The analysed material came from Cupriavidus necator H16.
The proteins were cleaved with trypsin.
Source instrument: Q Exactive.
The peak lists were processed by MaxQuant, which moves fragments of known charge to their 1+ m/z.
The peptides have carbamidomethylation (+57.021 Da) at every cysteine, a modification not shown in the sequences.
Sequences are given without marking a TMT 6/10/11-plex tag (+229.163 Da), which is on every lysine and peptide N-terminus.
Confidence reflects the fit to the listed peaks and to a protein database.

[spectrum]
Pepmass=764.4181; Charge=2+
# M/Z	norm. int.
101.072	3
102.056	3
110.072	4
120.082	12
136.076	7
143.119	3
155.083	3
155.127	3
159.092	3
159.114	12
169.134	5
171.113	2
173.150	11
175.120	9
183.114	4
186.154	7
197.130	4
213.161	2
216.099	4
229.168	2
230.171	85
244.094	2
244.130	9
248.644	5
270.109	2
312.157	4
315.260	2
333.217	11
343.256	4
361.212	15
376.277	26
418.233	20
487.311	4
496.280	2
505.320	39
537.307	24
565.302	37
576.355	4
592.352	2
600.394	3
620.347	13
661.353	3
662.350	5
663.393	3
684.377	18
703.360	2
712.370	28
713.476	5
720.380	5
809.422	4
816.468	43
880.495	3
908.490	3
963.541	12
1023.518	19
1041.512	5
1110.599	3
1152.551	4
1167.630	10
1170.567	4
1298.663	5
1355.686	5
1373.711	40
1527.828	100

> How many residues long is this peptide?
Number of residues: 9.

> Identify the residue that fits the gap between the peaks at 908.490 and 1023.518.
The two peaks differ by 115.028; this matches aspartate (D), residue mass 115.027.

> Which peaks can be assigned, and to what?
[(102.056, "Imm-E"), (120.082, "Imm-F"), (169.134, "internal-PV-28"), (197.130, "internal-PV"), (230.171, "whole tag"), (312.157, "internal-PVD"), (333.217, "a1"), (361.212, "b1"), (376.277, "y1"), (418.233, "b2"), (487.311, "y2-18"), (505.320, "y2"), (537.307, "a3"), (565.302, "b3"), (620.347, "y3"), (684.377, "a4"), (712.370, "b4"), (809.422, "b5"), (816.468, "y5"), (880.495, "a6"), (908.490, "b6"), (963.541, "y6"), (1023.518, "b7"), (1110.599, "y7"), (1167.630, "y8"), (1527.828, "p")]

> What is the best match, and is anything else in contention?
MGFFPVDEK 99%